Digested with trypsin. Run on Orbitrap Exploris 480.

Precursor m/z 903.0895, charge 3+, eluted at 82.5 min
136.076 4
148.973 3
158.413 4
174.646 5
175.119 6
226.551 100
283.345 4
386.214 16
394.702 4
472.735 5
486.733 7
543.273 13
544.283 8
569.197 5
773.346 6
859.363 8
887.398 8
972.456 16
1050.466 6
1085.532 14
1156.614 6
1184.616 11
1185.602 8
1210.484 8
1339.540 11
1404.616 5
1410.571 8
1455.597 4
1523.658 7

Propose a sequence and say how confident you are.
DPFRGGDNILVLAEC[+57.0215]YNNDGTPNR
How sure: 99%

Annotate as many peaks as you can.
136.076 = immonium Y; 175.119 = y1; 386.214 = y3; 486.733 = b9(2+); 543.273 = b10(2+); 544.283 = y5; 773.346 = y7; 859.363 = b8; 887.398 = y8; 972.456 = b9; 1050.466 = y9; 1085.532 = b10; 1156.614 = a11; 1184.616 = b11; 1210.484 = y10; 1339.540 = y11; 1410.571 = y12; 1523.658 = y13

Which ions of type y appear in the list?
y1, y3, y5, y7, y8, y9, y10, y11, y12 and y13.